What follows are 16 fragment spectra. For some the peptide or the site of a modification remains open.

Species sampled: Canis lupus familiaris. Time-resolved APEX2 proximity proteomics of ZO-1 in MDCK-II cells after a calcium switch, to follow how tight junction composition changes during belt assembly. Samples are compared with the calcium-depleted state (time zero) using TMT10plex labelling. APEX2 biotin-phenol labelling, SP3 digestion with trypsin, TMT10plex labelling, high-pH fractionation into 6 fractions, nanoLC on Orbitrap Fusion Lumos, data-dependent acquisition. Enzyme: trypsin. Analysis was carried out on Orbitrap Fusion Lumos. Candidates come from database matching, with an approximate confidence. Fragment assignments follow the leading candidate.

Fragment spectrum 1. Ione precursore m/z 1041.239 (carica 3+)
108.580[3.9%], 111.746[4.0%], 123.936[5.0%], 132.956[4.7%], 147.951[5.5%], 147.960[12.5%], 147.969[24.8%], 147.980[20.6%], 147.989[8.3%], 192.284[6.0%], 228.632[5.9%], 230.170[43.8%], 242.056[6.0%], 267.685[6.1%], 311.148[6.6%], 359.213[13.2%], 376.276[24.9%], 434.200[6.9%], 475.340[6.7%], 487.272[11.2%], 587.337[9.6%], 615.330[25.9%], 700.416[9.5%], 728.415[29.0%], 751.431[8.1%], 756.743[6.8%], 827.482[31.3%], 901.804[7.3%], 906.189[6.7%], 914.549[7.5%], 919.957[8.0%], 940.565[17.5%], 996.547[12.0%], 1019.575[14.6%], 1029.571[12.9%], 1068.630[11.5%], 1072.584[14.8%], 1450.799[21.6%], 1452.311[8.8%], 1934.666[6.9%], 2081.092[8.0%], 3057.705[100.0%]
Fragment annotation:
230.170: whole tag
359.213: b(1)
376.276: y(1)
475.340: y(2)
487.272: b(2)
587.337: a(3)
615.330: b(3)
700.416: a(4)
728.415: b(4)
827.482: b(5)
914.549: y(6)-64
940.565: b(6)
1029.571: y(7)-64
1068.630: b(7)
1072.584: b(16)^2+
Candidate: (+229.16)-EQQIVIQSSGGLSK(+229.16)DDIENM(+15.99)VK(+229.16)
How sure: 0.90

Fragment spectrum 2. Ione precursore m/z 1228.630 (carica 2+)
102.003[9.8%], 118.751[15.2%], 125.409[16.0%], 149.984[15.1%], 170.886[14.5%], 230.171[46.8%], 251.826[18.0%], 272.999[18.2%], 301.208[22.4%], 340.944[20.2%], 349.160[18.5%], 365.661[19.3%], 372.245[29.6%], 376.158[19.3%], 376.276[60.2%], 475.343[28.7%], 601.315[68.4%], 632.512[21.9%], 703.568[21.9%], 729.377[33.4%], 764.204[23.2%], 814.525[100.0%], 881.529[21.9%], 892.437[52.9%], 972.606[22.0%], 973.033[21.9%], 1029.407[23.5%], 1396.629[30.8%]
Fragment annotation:
230.171: whole tag
301.208: b(1)
372.245: b(2)
376.276: y(1)
475.343: y(2)
601.315: b(4)
729.377: b(6)
814.525: y(5)
892.437: b(7)
1396.629: b(11)
Candidate: (+229.16)-AANDAGYFNNEM(+15.99)VPIEVK(+229.16)
How sure: 0.99

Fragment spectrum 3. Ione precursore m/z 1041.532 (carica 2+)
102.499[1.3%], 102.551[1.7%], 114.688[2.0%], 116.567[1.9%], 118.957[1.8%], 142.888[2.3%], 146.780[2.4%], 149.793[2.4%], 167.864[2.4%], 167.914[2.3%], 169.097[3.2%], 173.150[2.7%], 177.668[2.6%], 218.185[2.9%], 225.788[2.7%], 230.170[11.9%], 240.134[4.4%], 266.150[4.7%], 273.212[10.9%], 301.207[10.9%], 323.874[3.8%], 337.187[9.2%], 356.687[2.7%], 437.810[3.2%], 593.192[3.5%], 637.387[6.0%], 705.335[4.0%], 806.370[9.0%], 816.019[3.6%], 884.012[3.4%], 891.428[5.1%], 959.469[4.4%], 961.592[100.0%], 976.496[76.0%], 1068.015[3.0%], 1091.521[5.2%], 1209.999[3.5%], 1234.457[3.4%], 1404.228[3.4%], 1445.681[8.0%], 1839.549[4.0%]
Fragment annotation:
230.170: whole tag
240.134: internal PAA
266.150: internal PPA
273.212: a(1)
301.207: b(1)
337.187: internal PPAA
637.387: b(5)
891.428: y(21)^2+
959.469: y(12)-17
976.496: y(12)
1091.521: y(13)
1445.681: y(17)
Candidate: (+229.16)-APPAAPAADDPGGPGGPGGAPR
How sure: 0.60

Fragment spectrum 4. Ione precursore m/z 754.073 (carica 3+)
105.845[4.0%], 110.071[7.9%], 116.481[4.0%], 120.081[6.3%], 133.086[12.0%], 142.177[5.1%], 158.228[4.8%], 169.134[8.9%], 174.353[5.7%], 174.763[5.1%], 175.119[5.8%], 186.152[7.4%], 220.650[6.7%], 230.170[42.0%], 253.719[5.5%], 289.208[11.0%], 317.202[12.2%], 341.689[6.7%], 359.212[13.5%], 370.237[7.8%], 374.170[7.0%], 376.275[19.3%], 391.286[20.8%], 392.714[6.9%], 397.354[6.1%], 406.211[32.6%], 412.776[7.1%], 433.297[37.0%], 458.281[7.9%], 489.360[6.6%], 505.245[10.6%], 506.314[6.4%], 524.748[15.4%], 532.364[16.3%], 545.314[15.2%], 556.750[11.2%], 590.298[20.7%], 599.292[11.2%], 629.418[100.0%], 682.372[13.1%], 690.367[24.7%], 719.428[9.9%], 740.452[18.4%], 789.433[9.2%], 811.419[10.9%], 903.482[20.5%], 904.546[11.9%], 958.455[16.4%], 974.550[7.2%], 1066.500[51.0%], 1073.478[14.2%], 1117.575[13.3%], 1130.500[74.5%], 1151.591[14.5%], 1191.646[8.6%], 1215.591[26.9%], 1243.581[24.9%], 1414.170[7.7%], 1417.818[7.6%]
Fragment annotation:
110.071: Imm-H
120.081: Imm-F
230.170: whole tag
341.689: b(4)^2+
359.212: b(1)
376.275: y(1)
406.211: b(5)^2+
433.297: y(2)
458.281: b(2)
532.364: y(3)
545.314: b(3)
556.750: b(8)-18^2+
629.418: y(4)
682.372: b(4)
740.452: y(5)-17
811.419: b(5)
904.546: y(6)
958.455: b(6)
1066.500: b(8)-64
1073.478: b(7)
1130.500: b(8)
1215.591: a(9)
1243.581: b(9)
Candidate: (+229.16)-EVSHEM(+15.99)DGLIFQPVGK(+229.16)
How sure: 0.99

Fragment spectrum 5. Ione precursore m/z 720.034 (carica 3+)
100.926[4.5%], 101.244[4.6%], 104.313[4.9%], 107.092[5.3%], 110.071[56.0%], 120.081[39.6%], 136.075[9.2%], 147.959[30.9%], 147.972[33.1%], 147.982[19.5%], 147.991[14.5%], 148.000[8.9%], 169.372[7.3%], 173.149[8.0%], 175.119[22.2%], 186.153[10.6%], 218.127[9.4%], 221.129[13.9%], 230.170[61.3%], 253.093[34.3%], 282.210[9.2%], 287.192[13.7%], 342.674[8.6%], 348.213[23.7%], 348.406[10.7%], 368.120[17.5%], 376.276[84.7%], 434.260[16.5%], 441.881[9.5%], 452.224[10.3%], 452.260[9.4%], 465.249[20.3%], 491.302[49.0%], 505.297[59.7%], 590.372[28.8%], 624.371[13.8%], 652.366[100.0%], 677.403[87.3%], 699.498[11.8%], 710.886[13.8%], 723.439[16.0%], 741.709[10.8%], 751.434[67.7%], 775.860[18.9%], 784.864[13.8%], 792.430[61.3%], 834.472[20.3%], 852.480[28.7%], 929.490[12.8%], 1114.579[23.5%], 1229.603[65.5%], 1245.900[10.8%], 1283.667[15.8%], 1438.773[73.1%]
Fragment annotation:
110.071: Imm-H
120.081: Imm-F
230.170: whole tag
253.093: internal DH
287.192: b(1)
368.120: internal DDH
376.276: y(1)
434.260: b(2)
465.249: y(6)^2+
491.302: y(2)
505.297: b(3)
590.372: y(3)
624.371: a(4)
652.366: b(4)
677.403: y(4)
723.439: a(5)
751.434: b(5)
775.860: b(12)-18^2+
784.864: b(12)^2+
792.430: y(5)
834.472: b(6)-18
852.480: b(6)
929.490: y(6)
1114.579: b(8)
1229.603: b(9)
Candidate: (+229.16)-GFAFVTFDDHDSVDK(+229.16)
How sure: 0.99

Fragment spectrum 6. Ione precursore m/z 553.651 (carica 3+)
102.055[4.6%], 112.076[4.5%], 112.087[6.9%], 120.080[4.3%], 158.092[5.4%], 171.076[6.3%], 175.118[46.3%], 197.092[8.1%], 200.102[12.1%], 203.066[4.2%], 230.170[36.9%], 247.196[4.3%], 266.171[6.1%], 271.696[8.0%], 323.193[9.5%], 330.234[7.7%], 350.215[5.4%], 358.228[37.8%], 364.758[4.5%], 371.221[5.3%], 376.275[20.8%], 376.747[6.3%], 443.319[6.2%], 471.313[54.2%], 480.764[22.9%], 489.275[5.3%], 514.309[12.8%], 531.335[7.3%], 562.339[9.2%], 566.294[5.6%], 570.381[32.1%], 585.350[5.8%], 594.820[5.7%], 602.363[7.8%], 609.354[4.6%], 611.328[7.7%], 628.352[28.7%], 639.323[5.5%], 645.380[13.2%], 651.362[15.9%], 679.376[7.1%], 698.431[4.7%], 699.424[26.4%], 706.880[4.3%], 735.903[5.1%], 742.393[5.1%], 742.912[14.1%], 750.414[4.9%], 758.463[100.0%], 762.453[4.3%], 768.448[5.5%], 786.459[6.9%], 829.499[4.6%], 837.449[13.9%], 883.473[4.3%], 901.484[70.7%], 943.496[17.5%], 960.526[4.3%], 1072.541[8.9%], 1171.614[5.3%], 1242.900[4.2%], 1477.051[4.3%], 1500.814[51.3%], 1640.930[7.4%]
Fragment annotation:
102.055: Imm-E
112.087: Imm-R-17
158.092: y(1)-17
175.118: y(1)
203.066: internal SD
230.170: whole tag
266.171: y(4)^2+
323.193: y(5)^2+
330.234: a(1)
358.228: b(1)
371.221: y(6)-17^2+
443.319: a(2)
471.313: b(2)
480.764: y(8)^2+
514.309: y(4)-17
531.335: y(4)
570.381: b(3)
594.820: y(10)^2+
628.352: y(5)-17
645.380: y(5)
651.362: y(11)^2+
699.424: b(4)
742.912: b(11)^2+
758.463: y(6)
768.448: b(5)-18
786.459: b(5)
883.473: b(6)-18
901.484: b(6)
943.496: y(8)-17
960.526: y(8)
1072.541: y(9)-17
1171.614: y(10)-17
Candidate: (+229.16)-QLVESDINSLRR
How sure: 0.99

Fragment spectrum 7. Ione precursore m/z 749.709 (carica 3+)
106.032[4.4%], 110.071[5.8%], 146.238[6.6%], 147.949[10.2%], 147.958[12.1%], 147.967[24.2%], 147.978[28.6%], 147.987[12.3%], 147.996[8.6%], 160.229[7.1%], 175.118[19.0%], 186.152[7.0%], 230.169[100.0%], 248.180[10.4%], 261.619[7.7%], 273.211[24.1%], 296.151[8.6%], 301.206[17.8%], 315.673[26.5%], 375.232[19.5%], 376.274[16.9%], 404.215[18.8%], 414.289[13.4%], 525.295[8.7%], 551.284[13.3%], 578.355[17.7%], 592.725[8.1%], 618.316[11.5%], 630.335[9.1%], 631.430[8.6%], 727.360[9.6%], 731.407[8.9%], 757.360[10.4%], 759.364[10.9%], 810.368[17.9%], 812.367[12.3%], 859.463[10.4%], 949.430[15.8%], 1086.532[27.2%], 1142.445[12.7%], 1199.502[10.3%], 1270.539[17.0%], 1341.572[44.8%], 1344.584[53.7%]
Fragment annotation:
175.118: y(1)
230.169: whole tag
315.673: b(3)^2+
375.232: y(3)
618.316: y(5)
630.335: b(3)
727.360: b(4)-17
731.407: y(6)
859.463: y(7)
1086.532: b(7)
Candidate: (+229.16)-REDNLNDSSQQLQDSLR
How sure: 0.90

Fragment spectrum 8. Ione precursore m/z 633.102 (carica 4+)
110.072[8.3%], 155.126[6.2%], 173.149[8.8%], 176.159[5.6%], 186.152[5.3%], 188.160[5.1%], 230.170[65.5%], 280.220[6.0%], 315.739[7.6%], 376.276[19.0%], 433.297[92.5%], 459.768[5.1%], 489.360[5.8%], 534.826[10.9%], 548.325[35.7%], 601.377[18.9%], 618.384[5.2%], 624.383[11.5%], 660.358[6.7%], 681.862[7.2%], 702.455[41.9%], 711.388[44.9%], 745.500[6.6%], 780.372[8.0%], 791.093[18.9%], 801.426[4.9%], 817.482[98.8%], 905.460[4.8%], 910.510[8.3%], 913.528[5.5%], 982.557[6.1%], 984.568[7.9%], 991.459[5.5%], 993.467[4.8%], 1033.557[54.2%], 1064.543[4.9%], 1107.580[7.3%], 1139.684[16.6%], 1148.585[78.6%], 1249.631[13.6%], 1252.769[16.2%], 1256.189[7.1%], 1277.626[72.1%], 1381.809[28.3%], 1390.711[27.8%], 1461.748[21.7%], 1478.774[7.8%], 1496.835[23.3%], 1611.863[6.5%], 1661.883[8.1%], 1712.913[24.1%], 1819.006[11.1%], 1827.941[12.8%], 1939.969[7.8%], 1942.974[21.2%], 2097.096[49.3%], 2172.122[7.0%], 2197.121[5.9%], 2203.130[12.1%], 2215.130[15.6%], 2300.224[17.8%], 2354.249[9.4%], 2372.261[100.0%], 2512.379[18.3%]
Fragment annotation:
230.170: whole tag
376.276: y(1)
433.297: y(2)
459.768: b(4)^2+
534.826: y(5)^2+
548.325: y(3)
702.455: b(2)
711.388: y(4)
817.482: b(3)
905.460: y(12)-18^2+
1033.557: b(5)
1139.684: y(6)
1148.585: b(6)
1249.631: a(7)
1252.769: y(7)
1277.626: b(7)
1381.809: y(8)
1390.711: b(8)
1461.748: b(9)
1496.835: y(9)
1611.863: y(10)
1712.913: y(11)
1819.006: b(10)
1827.941: y(12)
1942.974: y(13)
2097.096: b(12)
Candidate: (+229.16)-K(+229.16)DDTDDEIAK(+229.16)YDGK(+229.16)
How sure: 0.99

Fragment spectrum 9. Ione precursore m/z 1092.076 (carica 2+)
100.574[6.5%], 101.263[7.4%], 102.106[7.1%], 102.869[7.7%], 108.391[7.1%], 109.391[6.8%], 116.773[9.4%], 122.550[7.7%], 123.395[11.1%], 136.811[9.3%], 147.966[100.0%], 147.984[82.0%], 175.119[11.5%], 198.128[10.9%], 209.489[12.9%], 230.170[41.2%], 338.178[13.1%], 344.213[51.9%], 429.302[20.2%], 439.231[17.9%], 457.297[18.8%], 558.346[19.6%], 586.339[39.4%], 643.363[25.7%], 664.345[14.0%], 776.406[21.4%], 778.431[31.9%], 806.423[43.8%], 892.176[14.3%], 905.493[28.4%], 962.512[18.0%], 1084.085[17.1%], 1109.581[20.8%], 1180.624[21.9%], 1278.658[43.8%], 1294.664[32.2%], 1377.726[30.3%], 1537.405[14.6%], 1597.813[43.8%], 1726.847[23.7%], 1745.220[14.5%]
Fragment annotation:
175.119: y(1)
230.170: whole tag
344.213: b(1)
429.302: a(2)
439.231: internal NLPN
457.297: b(2)
558.346: a(3)
586.339: b(3)
643.363: b(4)
776.406: y(6)
778.431: a(5)
806.423: b(5)
905.493: b(6)
962.512: b(7)
1109.581: b(8)
1180.624: b(9)
1278.658: y(11)
1294.664: b(10)
1377.726: y(12)
1597.813: y(14)
1726.847: y(15)
Candidate: (+229.16)-NLEGYVGFANLPNQVYR
How sure: 0.99

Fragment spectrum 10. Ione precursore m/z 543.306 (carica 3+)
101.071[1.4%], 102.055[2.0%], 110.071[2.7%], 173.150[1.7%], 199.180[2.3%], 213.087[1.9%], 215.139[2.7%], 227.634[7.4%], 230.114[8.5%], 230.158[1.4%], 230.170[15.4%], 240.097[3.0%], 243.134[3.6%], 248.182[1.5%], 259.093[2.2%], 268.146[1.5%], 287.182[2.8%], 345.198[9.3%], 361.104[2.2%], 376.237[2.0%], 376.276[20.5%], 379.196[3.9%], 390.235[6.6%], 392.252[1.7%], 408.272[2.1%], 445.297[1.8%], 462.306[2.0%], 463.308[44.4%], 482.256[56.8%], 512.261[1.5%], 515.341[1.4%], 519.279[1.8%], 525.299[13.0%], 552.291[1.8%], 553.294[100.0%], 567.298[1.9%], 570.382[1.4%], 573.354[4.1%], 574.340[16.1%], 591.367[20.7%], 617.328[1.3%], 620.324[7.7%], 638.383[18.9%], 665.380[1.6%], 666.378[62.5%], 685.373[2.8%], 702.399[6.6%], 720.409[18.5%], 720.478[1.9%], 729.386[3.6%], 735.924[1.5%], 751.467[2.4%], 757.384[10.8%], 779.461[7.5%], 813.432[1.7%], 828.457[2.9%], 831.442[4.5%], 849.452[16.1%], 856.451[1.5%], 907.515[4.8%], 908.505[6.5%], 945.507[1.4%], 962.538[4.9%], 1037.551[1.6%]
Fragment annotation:
101.071: Imm-Q
102.055: Imm-E
110.071: Imm-H
215.139: internal LE-28
230.170: whole tag
243.134: internal LE
259.093: internal EE
268.146: b(3)-18^2+
287.182: y(3)-18^2+
345.198: b(1)
376.276: y(1)
390.235: b(5)^2+
445.297: y(2)-18
463.308: y(2)
482.256: b(2)
519.279: b(7)^2+
525.299: a(3)
553.294: b(3)
573.354: y(3)-18
574.340: y(3)-17
591.367: y(3)
638.383: a(4)
666.378: b(4)
702.399: y(4)-18
720.409: y(4)
751.467: a(5)
779.461: b(5)
831.442: y(5)-18
849.452: y(5)
908.505: b(6)
945.507: y(6)-17
962.538: y(6)
1037.551: b(7)
Candidate: (+229.16)-DHALLEEQSK(+229.16)
How sure: 0.99

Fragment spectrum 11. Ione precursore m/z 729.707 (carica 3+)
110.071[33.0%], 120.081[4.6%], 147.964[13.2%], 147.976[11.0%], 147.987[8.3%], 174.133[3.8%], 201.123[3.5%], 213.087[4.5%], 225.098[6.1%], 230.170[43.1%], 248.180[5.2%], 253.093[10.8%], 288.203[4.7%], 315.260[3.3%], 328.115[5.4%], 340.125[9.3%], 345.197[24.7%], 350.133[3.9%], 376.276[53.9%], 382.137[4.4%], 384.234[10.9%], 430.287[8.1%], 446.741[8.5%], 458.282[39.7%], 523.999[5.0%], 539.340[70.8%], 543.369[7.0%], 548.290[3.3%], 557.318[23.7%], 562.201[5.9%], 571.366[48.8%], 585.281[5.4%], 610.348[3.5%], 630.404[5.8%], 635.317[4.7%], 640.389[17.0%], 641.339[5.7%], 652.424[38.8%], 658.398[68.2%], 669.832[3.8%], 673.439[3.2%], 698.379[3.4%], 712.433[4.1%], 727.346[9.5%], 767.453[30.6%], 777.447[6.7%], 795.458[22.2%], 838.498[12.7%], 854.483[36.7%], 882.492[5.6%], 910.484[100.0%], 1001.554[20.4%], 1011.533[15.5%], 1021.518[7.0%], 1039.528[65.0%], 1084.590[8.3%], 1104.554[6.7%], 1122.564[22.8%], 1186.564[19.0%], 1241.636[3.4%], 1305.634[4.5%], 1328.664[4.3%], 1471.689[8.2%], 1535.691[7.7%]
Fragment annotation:
110.071: Imm-H
120.081: Imm-F
201.123: internal IS
225.098: internal SH
230.170: whole tag
253.093: internal HD
340.125: internal SHD
345.197: b(1)
350.133: internal FSD
376.276: y(1)
382.137: internal HDE
430.287: a(2)
446.741: b(6)-18^2+
458.282: b(2)
539.340: y(2)
543.369: a(3)
571.366: b(3)
630.404: a(4)
640.389: b(4)-18
652.424: y(3)
658.398: b(4)
767.453: y(4)
777.447: b(5)-18
795.458: b(5)
854.483: y(5)
882.492: a(6)
910.484: b(6)
1001.554: y(6)
1011.533: a(7)
1021.518: b(7)-18
1039.528: b(7)
1084.590: y(7)-64
1122.564: b(8)-64
1186.564: b(8)
1328.664: y(9)-64
1471.689: b(11)-64
1535.691: b(11)
Candidate: (+229.16)-DLISHDEM(+15.99)FSDIYK(+229.16)
How sure: 0.99

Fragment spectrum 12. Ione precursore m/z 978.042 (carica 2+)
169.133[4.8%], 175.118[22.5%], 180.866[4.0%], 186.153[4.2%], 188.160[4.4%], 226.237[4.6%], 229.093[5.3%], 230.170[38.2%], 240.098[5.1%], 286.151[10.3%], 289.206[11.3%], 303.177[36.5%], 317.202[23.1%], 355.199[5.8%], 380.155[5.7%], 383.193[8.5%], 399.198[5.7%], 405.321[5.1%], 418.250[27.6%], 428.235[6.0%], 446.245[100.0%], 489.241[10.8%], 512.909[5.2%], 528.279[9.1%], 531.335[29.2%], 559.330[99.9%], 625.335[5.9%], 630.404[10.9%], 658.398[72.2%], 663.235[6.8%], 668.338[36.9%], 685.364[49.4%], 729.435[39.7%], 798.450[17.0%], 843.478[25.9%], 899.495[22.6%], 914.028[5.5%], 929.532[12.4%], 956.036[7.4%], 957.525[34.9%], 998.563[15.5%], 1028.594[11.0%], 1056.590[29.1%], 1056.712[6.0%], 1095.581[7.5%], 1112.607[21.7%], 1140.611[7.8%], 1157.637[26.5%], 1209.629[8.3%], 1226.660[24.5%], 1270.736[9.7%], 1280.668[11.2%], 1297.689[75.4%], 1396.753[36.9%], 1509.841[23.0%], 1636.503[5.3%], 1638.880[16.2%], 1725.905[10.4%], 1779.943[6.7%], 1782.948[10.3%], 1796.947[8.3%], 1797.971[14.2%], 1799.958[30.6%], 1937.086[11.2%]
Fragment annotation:
175.118: y(1)
229.093: internal NN
230.170: whole tag
286.151: y(2)-17
289.206: a(1)
303.177: y(2)
317.202: b(1)
383.193: internal PVGE
399.198: internal VANN
418.250: a(2)
428.235: b(2)-18
446.245: b(2)
489.241: y(4)
531.335: a(3)
559.330: b(3)
630.404: a(4)
658.398: b(4)
668.338: y(6)-17
685.364: y(6)
729.435: b(5)
798.450: y(7)
843.478: b(6)
899.495: y(8)
929.532: a(7)
957.525: b(7)
998.563: y(9)
1028.594: a(8)
1056.590: b(8)
1095.581: y(10)-17
1112.607: y(10)
1140.611: b(9)-17
1157.637: b(9)
1209.629: y(11)-17
1226.660: y(11)
1280.668: y(12)-17
1297.689: y(12)
1396.753: y(13)
1509.841: y(14)
1638.880: y(15)
Candidate: (+229.16)-SELVANNVTLPVGEQR
How sure: 0.99

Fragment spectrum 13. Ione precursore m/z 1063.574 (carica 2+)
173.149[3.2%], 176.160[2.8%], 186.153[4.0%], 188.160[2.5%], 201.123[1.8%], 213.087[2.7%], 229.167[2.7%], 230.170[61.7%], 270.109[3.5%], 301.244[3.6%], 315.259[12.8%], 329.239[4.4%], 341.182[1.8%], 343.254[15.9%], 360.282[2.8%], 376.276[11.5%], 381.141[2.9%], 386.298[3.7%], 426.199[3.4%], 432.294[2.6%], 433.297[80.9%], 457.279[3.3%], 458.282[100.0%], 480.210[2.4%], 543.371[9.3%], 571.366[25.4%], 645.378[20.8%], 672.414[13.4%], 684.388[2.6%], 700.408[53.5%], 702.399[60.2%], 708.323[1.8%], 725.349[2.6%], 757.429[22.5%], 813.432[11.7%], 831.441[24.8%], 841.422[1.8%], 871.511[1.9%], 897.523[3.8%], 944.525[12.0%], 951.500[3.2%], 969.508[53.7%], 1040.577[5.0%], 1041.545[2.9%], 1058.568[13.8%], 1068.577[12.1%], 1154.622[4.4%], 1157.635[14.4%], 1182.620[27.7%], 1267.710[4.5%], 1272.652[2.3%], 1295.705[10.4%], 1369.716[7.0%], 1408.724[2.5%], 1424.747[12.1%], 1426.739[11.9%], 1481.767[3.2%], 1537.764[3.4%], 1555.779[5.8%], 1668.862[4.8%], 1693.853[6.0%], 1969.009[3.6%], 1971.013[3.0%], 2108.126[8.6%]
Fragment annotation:
213.087: internal PD
230.170: whole tag
270.109: internal GPD
315.259: a(1)
343.254: b(1)
376.276: y(1)
426.199: internal PDVN
433.297: y(2)
458.282: b(2)
543.371: a(3)
571.366: b(3)
645.378: y(4)
672.414: a(4)
684.388: y(5)-18
700.408: b(4)
702.399: y(5)
757.429: b(5)
813.432: y(6)-18
831.441: y(6)
944.525: y(7)
951.500: b(7)-18
969.508: b(7)
1040.577: a(8)
1041.545: y(8)-17
1058.568: y(8)
1068.577: b(8)
1154.622: a(9)
1157.635: y(9)
1182.620: b(9)
1267.710: a(10)
1272.652: y(10)
1295.705: b(10)
1369.716: y(11)
1408.724: y(12)-18
1424.747: b(11)
1426.739: y(12)
1481.767: b(12)
1537.764: y(13)-18
1555.779: y(13)
1668.862: y(14)
1693.853: b(14)
Candidate: (+229.16)-LDIEGPDVNIEGPDGK(+229.16)
How sure: 0.99

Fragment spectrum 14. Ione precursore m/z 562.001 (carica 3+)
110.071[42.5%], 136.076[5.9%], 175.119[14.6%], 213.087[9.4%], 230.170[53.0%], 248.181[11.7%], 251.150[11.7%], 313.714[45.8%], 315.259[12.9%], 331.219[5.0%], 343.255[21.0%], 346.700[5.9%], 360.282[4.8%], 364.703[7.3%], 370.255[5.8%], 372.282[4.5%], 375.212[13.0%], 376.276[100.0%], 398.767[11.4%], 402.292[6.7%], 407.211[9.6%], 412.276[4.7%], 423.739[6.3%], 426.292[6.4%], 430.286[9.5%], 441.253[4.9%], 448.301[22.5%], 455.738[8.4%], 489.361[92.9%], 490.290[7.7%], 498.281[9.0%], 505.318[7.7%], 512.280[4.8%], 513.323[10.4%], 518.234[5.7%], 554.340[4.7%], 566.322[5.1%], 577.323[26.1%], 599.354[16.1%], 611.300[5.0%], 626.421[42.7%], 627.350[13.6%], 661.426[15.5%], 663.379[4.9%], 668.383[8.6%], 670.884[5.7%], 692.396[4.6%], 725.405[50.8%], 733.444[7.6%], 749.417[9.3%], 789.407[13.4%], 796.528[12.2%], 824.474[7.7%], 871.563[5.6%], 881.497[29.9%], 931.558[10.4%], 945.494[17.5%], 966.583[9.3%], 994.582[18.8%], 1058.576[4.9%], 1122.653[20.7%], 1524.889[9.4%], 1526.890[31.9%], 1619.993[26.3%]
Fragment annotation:
110.071: Imm-H
213.087: internal PD
230.170: whole tag
251.150: internal LH
313.714: y(3)^2+
315.259: a(1)
343.255: b(1)
370.255: y(4)^2+
376.276: y(1)
398.767: y(5)^2+
402.292: a(2)
412.276: b(2)-18
430.286: b(2)
448.301: y(6)^2+
489.361: y(2)
513.323: b(3)-64
554.340: y(8)^2+
577.323: b(3)
626.421: y(3)
725.405: b(5)-64
789.407: b(5)
796.528: y(5)
824.474: b(6)-64
881.497: b(7)-64
945.494: b(7)
994.582: b(8)-64
1058.576: b(8)
Candidate: (+229.16)-ISM(+15.99)PDVGLHLK(+229.16)
How sure: 0.99

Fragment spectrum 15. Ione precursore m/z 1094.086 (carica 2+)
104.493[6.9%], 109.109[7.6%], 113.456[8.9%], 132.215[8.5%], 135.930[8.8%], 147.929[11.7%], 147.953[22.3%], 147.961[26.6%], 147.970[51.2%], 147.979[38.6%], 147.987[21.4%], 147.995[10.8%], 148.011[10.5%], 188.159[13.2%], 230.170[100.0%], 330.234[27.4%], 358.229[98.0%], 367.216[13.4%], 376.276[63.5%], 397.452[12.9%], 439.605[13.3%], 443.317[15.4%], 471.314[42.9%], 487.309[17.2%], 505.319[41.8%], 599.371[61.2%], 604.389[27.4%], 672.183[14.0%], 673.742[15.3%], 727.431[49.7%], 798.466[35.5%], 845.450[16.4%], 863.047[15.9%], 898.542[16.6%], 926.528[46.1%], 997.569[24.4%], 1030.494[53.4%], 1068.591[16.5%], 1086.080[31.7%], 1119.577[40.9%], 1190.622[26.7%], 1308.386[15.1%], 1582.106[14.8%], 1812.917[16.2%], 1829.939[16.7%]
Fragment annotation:
230.170: whole tag
330.234: a(1)
358.229: b(1)
376.276: y(1)
443.317: a(2)
471.314: b(2)
487.309: y(2)-18
505.319: y(2)
599.371: b(3)
604.389: y(3)
727.431: b(4)
798.466: b(5)
845.450: y(5)-17
926.528: b(6)
997.569: b(7)
1068.591: b(8)
1119.577: y(8)
1190.622: y(9)
1812.917: y(15)-17
1829.939: y(15)
Candidate: (+229.16)-QLQQAQAAGAEEEVEK(+229.16)
How sure: 0.99

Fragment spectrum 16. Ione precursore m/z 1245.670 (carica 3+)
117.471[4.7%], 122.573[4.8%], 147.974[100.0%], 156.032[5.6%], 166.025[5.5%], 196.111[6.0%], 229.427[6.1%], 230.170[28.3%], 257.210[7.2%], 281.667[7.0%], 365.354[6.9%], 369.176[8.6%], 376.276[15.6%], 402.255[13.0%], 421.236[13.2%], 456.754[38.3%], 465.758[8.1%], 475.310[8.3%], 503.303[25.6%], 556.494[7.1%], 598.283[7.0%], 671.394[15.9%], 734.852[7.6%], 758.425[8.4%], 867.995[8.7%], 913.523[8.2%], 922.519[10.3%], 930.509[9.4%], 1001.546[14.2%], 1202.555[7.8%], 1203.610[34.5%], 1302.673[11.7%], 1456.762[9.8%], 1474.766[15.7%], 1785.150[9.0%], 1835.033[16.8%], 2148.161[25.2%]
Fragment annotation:
230.170: whole tag
376.276: y(1)
402.255: b(2)
475.310: a(3)
503.303: b(3)
671.394: b(5)
758.425: b(6)
922.519: y(6)
930.509: b(8)
1001.546: b(9)
1203.610: b(11)
1302.673: b(12)
1474.766: b(14)
1835.033: y(12)
2148.161: y(15)
Candidate: (+229.16)-ATTPASTAASDVATIPTDTPLK(+229.16)EDNEGFVK(+229.16)
How sure: 0.90